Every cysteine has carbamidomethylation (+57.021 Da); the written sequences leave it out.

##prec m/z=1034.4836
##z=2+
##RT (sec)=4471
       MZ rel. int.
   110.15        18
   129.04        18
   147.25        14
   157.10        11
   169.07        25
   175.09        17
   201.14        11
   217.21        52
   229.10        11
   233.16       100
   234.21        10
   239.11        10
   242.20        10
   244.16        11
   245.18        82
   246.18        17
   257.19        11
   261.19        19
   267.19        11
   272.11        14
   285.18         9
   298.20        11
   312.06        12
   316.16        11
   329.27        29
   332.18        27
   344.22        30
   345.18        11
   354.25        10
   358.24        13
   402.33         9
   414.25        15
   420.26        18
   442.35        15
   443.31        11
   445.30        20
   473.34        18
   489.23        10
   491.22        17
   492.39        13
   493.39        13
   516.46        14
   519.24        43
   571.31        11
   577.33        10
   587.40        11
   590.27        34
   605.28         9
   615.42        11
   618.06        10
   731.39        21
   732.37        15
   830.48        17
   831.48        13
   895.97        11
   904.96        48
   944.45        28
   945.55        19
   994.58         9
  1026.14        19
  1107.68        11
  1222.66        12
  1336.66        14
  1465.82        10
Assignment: M[+15.9949]IPFVENNYNVCELGPR (almost certain)
Theoretical neutral mass: 2066.9554 Da; Error: -1.3 ppm; Intensity explained: 26%; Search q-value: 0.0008
Interpreted peaks: {"157.10": "y1-H2O", "175.09": "y1", "233.16": "a2", "261.19": "b2", "272.11": "y2", "329.27": "y3", "358.24": "b3", "442.35": "y4", "571.31": "y5", "731.39": "y6", "830.48": "y7", "944.45": "y8 or b8-NH3", "1107.68": "y9"}

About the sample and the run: Sample details: organism: Salmonella enterica serovar Typhimurium; material: cells; medium: M9CA medium with glucose. For digestion, trypsin was used. The mass spectrometer used for acquisition was Orbitrap Fusion Lumos. Fragment tolerance: 0.5 m/z.